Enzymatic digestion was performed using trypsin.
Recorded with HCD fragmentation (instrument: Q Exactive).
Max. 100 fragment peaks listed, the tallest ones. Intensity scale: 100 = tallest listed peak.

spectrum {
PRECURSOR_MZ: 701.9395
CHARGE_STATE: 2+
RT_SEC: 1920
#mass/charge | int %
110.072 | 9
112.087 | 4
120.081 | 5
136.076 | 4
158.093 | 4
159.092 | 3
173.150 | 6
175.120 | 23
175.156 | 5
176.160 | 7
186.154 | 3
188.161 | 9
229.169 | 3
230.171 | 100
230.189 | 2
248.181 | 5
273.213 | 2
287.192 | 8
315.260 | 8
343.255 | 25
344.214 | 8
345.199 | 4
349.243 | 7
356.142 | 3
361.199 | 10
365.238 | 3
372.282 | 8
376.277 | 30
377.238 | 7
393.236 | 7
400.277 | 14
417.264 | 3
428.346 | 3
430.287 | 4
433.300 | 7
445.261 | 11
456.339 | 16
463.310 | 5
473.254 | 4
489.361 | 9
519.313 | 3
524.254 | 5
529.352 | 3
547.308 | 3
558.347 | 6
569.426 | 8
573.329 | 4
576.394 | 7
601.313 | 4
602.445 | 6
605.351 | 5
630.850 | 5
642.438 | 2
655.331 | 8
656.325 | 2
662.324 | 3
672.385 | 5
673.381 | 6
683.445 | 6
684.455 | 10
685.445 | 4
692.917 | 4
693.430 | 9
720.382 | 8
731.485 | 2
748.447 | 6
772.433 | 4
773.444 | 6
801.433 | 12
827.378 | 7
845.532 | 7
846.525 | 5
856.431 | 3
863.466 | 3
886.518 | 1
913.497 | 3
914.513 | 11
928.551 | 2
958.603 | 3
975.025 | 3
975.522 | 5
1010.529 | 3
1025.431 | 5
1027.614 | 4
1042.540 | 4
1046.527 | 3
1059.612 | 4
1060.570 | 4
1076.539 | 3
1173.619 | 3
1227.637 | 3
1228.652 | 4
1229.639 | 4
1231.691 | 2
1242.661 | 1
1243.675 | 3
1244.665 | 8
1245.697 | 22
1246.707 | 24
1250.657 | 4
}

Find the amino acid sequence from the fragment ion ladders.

From precursor m/z 701.9395 and charge 2+, the neutral mass comes to 1401.864 Da.

With water plus a proton (19.018) as the starting point, the y ladder from the C-terminus reads:
y1 376.277: +357.259 = K(+229.16)
y2 489.361: +113.084 = L/I
y3 602.445: +113.084 = L/I
y4 731.485: +129.040 = E
y5 845.532: +114.047 = N
y6 958.603: +113.071 = L/I
From the last y ion to the whole peptide (MH+): 444.27 = a gap consistent with N + T, or Q + S, after taking off the terminal +229.16

For the b series, read from the N-terminus and start from a proton (1.007):
b1 344.214: +343.207 = N with the terminal +229.16
b2 445.261: +101.047 = T
b3 558.347: +113.086 = L/I
b4 672.385: +114.038 = N
b5 801.433: +129.048 = E
b6 914.513: +113.080 = L/I
b7 1027.614: +113.101 = L/I
(MH+ - H2O) less the final b ion: 357.25 = K(+229.16)

[+229.1629]-NTINEIIK[+229.1629], calculated mass 1401.860 Da, is the peptide that was matched. These steps cannot tell L from I.

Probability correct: 99%
Explained peaks:
230.171	intact tag
344.214	b1
376.277	y1
417.264	a2
445.261	b2
489.361	y2
558.347	b3
602.445	y3
672.385	b4
693.430	parent-NH3(2+)
731.485	y4
801.433	b5
845.532	y5
886.518	a6
914.513	b6
958.603	y6
1027.614	b7